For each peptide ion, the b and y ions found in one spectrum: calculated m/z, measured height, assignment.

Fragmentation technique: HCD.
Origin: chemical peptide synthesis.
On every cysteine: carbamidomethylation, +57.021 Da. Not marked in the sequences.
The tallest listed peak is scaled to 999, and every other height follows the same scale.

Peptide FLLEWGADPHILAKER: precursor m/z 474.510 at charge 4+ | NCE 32
1206.659;12 <y11>,
1149.637;3 <y10>,
1078.600;11 <y9>,
963.573;118 <y8>,
932.451;3 <b8>,
866.521;42 <y7>,
817.936;5 <y14++>,
761.394;47 <y13++>,
746.387;17 <b6>,
729.462;239 <y6>,
696.873;249 <y12++>,
696.869;249 <b12++>,
689.366;22 <b5>,
616.378;297 <y5>,
603.833;376 <y11++>,
575.322;59 <y10++>,
539.804;73 <y9++>,
531.293;13 <b14+++>,
503.294;145 <y4>,
503.286;145 <b4>,
482.290;999 <y8++>,
464.918;6 <y12+++>,
433.764;272 <y7++>,
432.257;57 <y3>,
402.891;8 <y11+++>,
383.884;4 <y10+++>,
374.244;42 <b3>,
365.235;24 <y6++>,
360.205;11 <y9+++>,
321.863;170 <y8+++>,
308.692;7 <y5++>,
304.162;38 <y2>,
289.512;14 <y7+++>,
261.160;256 <b2>,
252.150;10 <y4++>,
216.632;4 <y3++>,
175.119;70 <y1>

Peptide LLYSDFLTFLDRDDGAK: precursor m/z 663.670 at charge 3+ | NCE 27
1397.706;3 <y12>,
1250.638;14 <y11>,
1137.553;33 <y10>,
1036.506;26 <y9>,
938.460;121 <y16++>,
889.437;14 <y8>,
881.918;999 <y15++>,
800.386;275 <y14++>,
776.353;14 <y7>,
756.870;92 <y13++>,
739.366;3 <b6>,
699.357;79 <y12++>,
661.326;28 <y6>,
625.822;25 <y11++>,
569.280;17 <y10++>,
518.757;4 <y9++>,
477.271;6 <b4>,
390.239;15 <b3>,
390.198;34 <y4>,
331.167;3 <y6++>,
275.171;53 <y3>,
227.175;201 <b2>,
218.150;3 <y2>,
147.113;21 <y1>

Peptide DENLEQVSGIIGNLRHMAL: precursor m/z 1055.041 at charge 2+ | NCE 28
1508.837;82 <y14>,
1380.778;200 <y13>,
1281.710;854 <y12>,
1198.595;91 <b11>,
1194.678;414 <y11>,
1137.656;109 <y10>,
1085.511;224 <b10>,
1024.572;763 <y9>,
997.528;313 <y18++>,
989.494;923 <b18++>,
972.427;135 <b9>,
953.976;667 <b17++>,
933.007;228 <y17++>,
915.405;85 <b8>,
911.488;999 <y8>,
888.455;512 <b16++>,
875.985;192 <y16++>,
854.466;131 <y7>,
828.373;461 <b7>,
819.443;195 <y15++>,
754.922;314 <y14++>,
740.424;164 <y6>,
729.305;346 <b6>,
690.893;45 <y13++>,
641.358;37 <y12++>,
627.340;310 <y5>,
601.246;409 <b5>,
472.204;379 <b4>,
471.238;224 <y4>,
359.120;636 <b3>,
245.077;141 <b2>

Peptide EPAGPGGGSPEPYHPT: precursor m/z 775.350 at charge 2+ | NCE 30
1333.581;67 <b14>,
1323.596;222 <y14>,
1252.559;291 <y13>,
1196.522;320 <b13>,
1195.538;312 <y12>,
1098.485;229 <y11>,
1041.464;413 <y10>,
984.442;340 <y9>,
936.406;166 <b11>,
927.421;230 <y8>,
840.389;834 <y7>,
710.828;148 <y15++>,
710.310;66 <b9>,
667.294;145 <b14++>,
626.783;429 <y13++>,
614.293;617 <y5>,
598.273;999 <y12++>,
355.161;70 <b4>,
354.177;331 <y3>,
227.103;131 <b2>,
217.118;653 <y2>